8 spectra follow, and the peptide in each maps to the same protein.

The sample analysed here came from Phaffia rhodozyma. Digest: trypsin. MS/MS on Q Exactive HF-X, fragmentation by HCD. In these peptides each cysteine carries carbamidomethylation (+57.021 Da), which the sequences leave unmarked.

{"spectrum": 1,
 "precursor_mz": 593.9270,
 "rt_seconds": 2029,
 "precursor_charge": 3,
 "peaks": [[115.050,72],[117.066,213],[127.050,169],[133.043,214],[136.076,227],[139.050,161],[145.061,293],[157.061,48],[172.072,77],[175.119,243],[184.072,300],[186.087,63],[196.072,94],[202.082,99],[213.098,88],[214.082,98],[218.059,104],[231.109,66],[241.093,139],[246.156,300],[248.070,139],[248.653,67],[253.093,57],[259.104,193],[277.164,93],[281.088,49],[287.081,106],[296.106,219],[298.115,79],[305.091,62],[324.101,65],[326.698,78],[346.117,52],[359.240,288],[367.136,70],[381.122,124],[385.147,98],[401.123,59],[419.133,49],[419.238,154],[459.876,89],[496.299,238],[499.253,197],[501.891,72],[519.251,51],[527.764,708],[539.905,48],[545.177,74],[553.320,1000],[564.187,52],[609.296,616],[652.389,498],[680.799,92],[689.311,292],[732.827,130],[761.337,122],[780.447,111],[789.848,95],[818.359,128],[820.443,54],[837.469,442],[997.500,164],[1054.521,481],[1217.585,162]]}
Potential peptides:
- GSGGGSCYGCGQVGHLAR | almost certain, 99%
Explained peaks: 175.119 -> y1, 246.156 -> y2, 359.240 -> y3, 496.299 -> y4, 248.653 -> y4(2+), 553.320 -> y5, 277.164 -> y5(2+), 652.389 -> y6, 326.698 -> y6(2+), 780.447 -> y7, 837.469 -> y8, 419.238 -> y8(2+), 997.500 -> y9, 499.253 -> y9(2+), 1054.521 -> y10, 527.764 -> y10(2+), 1217.585 -> y11, 609.296 -> y11(2+), 689.311 -> y12(2+), 732.827 -> y13(2+), 761.337 -> y14(2+), 789.848 -> y15(2+), 818.359 -> y16(2+), 145.061 -> b2, 202.082 -> b3, 259.104 -> b4, 820.443 -> y8-NH3, 519.251 -> y10-NH3(2+), 680.799 -> y12-NH3(2+), 127.050 -> b2-H2O, 184.072 -> b3-H2O, 241.093 -> b4-H2O, 298.115 -> b5-H2O, 385.147 -> b6-H2O, 545.177 -> b7-H2O, 117.066 -> a2, 231.109 -> a4, 115.050 -> internal GG, 172.072 -> internal GGG, 186.087 -> internal GQ, 218.059 -> internal GC, 248.070 -> internal SC, 287.081 -> internal GSC-H2O, 296.106 -> internal CY-CO, 305.091 -> internal GSC, 324.101 -> internal CY, 346.117 -> internal CGQ, 381.122 -> internal CYG, 133.043 -> immonium C(cam), 136.076 -> immonium Y

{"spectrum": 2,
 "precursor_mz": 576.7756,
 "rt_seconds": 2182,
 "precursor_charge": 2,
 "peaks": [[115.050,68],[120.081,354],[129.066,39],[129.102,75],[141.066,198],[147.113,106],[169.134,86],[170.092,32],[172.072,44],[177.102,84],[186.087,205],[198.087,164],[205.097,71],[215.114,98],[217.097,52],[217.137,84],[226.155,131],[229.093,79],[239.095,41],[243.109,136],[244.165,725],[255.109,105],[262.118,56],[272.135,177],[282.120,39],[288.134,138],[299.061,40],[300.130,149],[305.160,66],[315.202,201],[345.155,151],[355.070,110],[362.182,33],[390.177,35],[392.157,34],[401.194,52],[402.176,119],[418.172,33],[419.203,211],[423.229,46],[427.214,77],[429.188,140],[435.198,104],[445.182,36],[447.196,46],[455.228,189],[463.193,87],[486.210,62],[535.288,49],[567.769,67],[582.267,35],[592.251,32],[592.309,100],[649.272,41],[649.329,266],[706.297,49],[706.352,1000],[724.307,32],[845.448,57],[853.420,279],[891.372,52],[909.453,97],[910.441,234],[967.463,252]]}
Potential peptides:
- GGAGGFGGGGYAPK | almost certain, 99%
Explained peaks: 147.113 -> y1, 244.165 -> y2, 315.202 -> y3, 535.288 -> y5, 592.309 -> y6, 649.329 -> y7, 706.352 -> y8, 853.420 -> y9, 427.214 -> y9(2+), 910.441 -> y10, 967.463 -> y11, 115.050 -> b2, 186.087 -> b3, 243.109 -> b4, 300.130 -> b5, 447.196 -> b6, 129.102 -> y1-H2O, 226.155 -> y2-H2O, 282.120 -> b5-H2O, 429.188 -> b6-H2O, 486.210 -> b7-H2O, 891.372 -> b12-H2O, 215.114 -> a4, 272.135 -> a5, 419.203 -> a6, 567.769 -> precursor-H2O(2+), 129.066 -> internal GA, 172.072 -> internal GGG, 177.102 -> internal GF-CO, 205.097 -> internal GF, 229.093 -> internal GGGG, 262.118 -> internal GGF, 120.081 -> immonium F

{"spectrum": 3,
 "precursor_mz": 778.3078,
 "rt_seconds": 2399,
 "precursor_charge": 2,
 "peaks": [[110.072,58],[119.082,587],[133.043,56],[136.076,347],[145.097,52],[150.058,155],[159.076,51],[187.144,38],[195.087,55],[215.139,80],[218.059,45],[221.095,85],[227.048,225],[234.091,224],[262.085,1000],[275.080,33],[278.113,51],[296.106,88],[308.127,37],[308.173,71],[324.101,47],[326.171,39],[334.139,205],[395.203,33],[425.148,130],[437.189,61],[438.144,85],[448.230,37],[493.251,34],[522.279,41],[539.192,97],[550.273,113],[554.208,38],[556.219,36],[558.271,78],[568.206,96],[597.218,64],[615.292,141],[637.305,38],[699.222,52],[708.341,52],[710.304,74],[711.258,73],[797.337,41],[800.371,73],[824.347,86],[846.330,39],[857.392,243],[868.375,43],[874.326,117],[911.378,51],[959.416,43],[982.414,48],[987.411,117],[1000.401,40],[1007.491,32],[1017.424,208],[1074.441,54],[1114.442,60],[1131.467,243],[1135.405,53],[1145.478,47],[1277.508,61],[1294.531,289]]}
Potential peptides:
- TCYNCGGQGHISAM | almost certain, 99%
Explained peaks: 150.058 -> y1, 221.095 -> y2, 308.127 -> y3, 558.271 -> y5, 615.292 -> y6, 800.371 -> y8, 857.392 -> y9, 1017.424 -> y10, 1131.467 -> y11, 1294.531 -> y12, 262.085 -> b2, 425.148 -> b3, 539.192 -> b4, 699.222 -> b5, 1135.405 -> b10, 568.206 -> b10(2+), 1000.401 -> y10-NH3, 1114.442 -> y11-NH3, 1277.508 -> y12-NH3, 234.091 -> a2, 159.076 -> internal SA, 195.087 -> internal GH, 218.059 -> internal CG, 275.080 -> internal NC, 278.113 -> internal YN, 296.106 -> internal CY-CO, 308.173 -> internal GHI, 324.101 -> internal CY, 395.203 -> internal GHIS, 438.144 -> internal CYN, 110.072 -> immonium H, 133.043 -> immonium C(cam), 136.076 -> immonium Y

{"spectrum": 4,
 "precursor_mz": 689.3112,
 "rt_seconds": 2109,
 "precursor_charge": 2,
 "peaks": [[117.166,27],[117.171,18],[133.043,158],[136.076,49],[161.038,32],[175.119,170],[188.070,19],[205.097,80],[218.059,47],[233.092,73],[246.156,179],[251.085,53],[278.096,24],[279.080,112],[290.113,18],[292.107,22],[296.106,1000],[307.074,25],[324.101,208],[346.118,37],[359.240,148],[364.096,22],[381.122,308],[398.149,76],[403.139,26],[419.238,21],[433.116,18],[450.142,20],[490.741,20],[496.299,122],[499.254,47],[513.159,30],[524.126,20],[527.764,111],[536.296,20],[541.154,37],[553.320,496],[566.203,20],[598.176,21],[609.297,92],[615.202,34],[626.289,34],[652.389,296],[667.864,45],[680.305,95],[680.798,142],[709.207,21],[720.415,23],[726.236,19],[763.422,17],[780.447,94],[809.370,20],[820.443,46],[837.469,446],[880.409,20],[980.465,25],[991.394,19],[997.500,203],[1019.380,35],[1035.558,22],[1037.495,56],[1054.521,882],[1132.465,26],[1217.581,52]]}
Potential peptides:
- CYGCGQVGHLAR | almost certain, 99%
Explained peaks: 175.119 -> y1, 246.156 -> y2, 359.240 -> y3, 496.299 -> y4, 553.320 -> y5, 652.389 -> y6, 780.447 -> y7, 837.469 -> y8, 419.238 -> y8(2+), 997.500 -> y9, 499.254 -> y9(2+), 1054.521 -> y10, 527.764 -> y10(2+), 1217.581 -> y11, 609.297 -> y11(2+), 324.101 -> b2, 381.122 -> b3, 541.154 -> b4, 598.176 -> b5, 726.236 -> b6, 1019.380 -> b9, 1132.465 -> b10, 536.296 -> y5-NH3, 763.422 -> y7-NH3, 820.443 -> y8-NH3, 980.465 -> y9-NH3, 490.741 -> y9-NH3(2+), 1037.495 -> y10-NH3, 709.207 -> b6-NH3, 133.043 -> a1, 296.106 -> a2, 513.159 -> a4, 991.394 -> a9, 680.305 -> precursor-H2O(2+), 680.798 -> precursor-NH3(2+), 218.059 -> internal GC, 346.118 -> internal CGQ, 403.139 -> internal GCGQ, 136.076 -> immonium Y

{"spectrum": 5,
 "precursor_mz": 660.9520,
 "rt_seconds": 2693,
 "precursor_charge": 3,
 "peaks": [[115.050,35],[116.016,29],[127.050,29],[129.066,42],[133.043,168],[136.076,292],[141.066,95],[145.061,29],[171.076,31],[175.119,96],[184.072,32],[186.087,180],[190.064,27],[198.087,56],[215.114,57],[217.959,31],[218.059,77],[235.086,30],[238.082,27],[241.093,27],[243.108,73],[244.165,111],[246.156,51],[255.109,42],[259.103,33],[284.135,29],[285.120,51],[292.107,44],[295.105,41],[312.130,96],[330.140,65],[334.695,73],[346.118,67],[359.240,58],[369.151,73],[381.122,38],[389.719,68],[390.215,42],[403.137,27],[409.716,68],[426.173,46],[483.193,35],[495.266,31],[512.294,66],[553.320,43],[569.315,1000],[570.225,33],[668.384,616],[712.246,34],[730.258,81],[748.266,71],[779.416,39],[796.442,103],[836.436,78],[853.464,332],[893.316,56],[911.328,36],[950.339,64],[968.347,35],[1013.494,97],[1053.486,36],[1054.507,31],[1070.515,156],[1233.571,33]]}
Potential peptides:
- GGAGSGGGSCYGCGQVGH(+15.99)LAR | highly likely, 90%
Explained peaks: 175.119 -> y1, 246.156 -> y2, 359.240 -> y3, 512.294 -> y4, 569.315 -> y5, 668.384 -> y6, 334.695 -> y6(2+), 796.442 -> y7, 853.464 -> y8, 1013.494 -> y9, 1070.515 -> y10, 1233.571 -> y11, 115.050 -> b2, 186.087 -> b3, 243.108 -> b4, 330.140 -> b5, 748.266 -> b10, 911.328 -> b11, 968.347 -> b12, 495.266 -> y4-NH3, 779.416 -> y7-NH3, 390.215 -> y7-NH3(2+), 836.436 -> y8-NH3, 1053.486 -> y10-NH3, 312.130 -> b5-H2O, 369.151 -> b6-H2O, 426.173 -> b7-H2O, 483.193 -> b8-H2O, 570.225 -> b9-H2O, 730.258 -> b10-H2O, 893.316 -> b11-H2O, 950.339 -> b12-H2O, 215.114 -> a4, 127.050 -> internal GS-H2O, 129.066 -> internal GA, 145.061 -> internal GS, 190.064 -> internal GC-CO, 218.059 -> internal GC, 259.103 -> internal GSGG, 346.118 -> internal CGQ, 381.122 -> internal CYG, 403.137 -> internal GCGQ, 133.043 -> immonium C(cam), 136.076 -> immonium Y

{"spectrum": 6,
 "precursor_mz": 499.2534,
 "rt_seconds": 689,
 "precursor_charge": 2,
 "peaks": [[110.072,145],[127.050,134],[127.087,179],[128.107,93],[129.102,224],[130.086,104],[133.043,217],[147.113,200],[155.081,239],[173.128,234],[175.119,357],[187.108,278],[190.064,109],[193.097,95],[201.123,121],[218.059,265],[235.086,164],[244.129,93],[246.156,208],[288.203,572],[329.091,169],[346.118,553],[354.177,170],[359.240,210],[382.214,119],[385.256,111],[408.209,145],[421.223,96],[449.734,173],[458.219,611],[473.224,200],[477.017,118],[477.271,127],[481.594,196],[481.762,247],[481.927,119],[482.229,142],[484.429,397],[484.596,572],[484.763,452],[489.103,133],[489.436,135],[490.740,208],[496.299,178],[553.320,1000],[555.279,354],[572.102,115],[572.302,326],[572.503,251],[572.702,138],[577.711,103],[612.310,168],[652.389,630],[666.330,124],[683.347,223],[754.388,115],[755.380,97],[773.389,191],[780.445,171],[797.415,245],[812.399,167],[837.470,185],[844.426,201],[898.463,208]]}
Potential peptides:
- CGQVGHLAR | almost certain, 99%
Explained peaks: 175.119 -> y1, 246.156 -> y2, 359.240 -> y3, 496.299 -> y4, 553.320 -> y5, 652.389 -> y6, 780.445 -> y7, 837.470 -> y8, 218.059 -> b2, 346.118 -> b3, 382.214 -> y7-NH3(2+), 329.091 -> b3-NH3, 133.043 -> a1, 190.064 -> a2, 490.740 -> precursor-NH3(2+), 110.072 -> immonium H

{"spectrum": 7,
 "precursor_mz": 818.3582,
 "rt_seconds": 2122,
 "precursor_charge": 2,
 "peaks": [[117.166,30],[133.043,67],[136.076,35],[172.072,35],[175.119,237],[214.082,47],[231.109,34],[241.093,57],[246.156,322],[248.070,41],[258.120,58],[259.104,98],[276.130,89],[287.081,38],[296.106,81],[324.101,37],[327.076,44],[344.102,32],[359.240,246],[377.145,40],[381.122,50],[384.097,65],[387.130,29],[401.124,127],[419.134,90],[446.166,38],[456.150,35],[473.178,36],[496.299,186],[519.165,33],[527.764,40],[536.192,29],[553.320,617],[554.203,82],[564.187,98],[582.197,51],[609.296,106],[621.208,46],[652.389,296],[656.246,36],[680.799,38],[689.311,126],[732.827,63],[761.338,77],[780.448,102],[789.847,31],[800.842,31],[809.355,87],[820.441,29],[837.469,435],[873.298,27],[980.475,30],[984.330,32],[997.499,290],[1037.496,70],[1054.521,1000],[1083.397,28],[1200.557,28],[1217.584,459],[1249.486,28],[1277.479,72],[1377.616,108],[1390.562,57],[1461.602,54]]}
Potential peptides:
- GGGSCYGCGQVGHLAR | almost certain, 99%
Explained peaks: 175.119 -> y1, 246.156 -> y2, 359.240 -> y3, 496.299 -> y4, 553.320 -> y5, 652.389 -> y6, 780.448 -> y7, 837.469 -> y8, 997.499 -> y9, 1054.521 -> y10, 527.764 -> y10(2+), 1217.584 -> y11, 609.296 -> y11(2+), 1377.616 -> y12, 689.311 -> y12(2+), 732.827 -> y13(2+), 761.338 -> y14(2+), 789.847 -> y15(2+), 172.072 -> b3, 259.104 -> b4, 419.134 -> b5, 582.197 -> b6, 984.330 -> b10, 1083.397 -> b11, 1277.479 -> b13, 1390.562 -> b14, 1461.602 -> b15, 820.441 -> y8-NH3, 980.475 -> y9-NH3, 1037.496 -> y10-NH3, 1200.557 -> y11-NH3, 680.799 -> y12-NH3(2+), 241.093 -> b4-H2O, 401.124 -> b5-H2O, 564.187 -> b6-H2O, 621.208 -> b7-H2O, 231.109 -> a4, 554.203 -> a6, 1249.486 -> a13, 809.355 -> precursor-H2O(2+), 248.070 -> internal SC, 296.106 -> internal CY-CO, 324.101 -> internal CY, 381.122 -> internal CYG, 133.043 -> immonium C(cam), 136.076 -> immonium Y

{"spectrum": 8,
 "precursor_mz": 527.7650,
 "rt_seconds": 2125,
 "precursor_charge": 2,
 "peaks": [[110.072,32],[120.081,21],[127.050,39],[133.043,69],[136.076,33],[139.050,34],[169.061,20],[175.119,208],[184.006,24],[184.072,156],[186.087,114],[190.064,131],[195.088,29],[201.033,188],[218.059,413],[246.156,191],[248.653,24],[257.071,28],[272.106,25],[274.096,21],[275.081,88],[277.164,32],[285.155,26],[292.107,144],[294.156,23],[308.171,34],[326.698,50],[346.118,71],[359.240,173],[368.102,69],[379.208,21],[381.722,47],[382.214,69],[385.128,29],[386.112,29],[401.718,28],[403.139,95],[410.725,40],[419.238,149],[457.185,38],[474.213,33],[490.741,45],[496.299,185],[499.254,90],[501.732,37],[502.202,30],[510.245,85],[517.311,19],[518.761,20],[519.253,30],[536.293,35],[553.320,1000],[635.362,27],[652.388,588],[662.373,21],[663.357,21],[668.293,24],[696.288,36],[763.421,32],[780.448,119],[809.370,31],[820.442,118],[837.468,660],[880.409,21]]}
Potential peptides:
- GCGQVGHLAR | almost certain, 99%
Explained peaks: 175.119 -> y1, 246.156 -> y2, 359.240 -> y3, 496.299 -> y4, 553.320 -> y5, 277.164 -> y5(2+), 652.388 -> y6, 326.698 -> y6(2+), 780.448 -> y7, 837.468 -> y8, 419.238 -> y8(2+), 499.254 -> y9(2+), 218.059 -> b2, 275.081 -> b3, 403.139 -> b4, 696.288 -> b7, 809.370 -> b8, 880.409 -> b9, 536.293 -> y5-NH3, 635.362 -> y6-NH3, 763.421 -> y7-NH3, 382.214 -> y7-NH3(2+), 820.442 -> y8-NH3, 410.725 -> y8-NH3(2+), 490.741 -> y9-NH3(2+), 257.071 -> b3-H2O, 385.128 -> b4-H2O, 386.112 -> b4-NH3, 190.064 -> a2, 668.293 -> a7, 518.761 -> precursor-H2O(2+), 519.253 -> precursor-NH3(2+), 186.087 -> internal GQ, 195.088 -> internal GH, 285.155 -> internal GQV, 294.156 -> internal VGH, 308.171 -> internal GHL, 346.118 -> internal CGQ, 379.208 -> internal GHLA, 110.072 -> immonium H, 133.043 -> immonium C(cam)

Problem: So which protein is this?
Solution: Zinc knuckle domain protein (A0A0F7SHP6).

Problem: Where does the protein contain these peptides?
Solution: GGAGGFGGGGYAPK (93-106), TCYNCGGQGHISAM (107-120), GGAGSGGGSCYGCGQVGHLAR (132-152), GSGGGSCYGCGQVGHLAR (135-152), GGGSCYGCGQVGHLAR (137-152), CYGCGQVGHLAR (141-152), GCGQVGHLAR (143-152), CGQVGHLAR (144-152).

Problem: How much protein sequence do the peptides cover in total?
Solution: 49 of 187 residues; coverage 26%.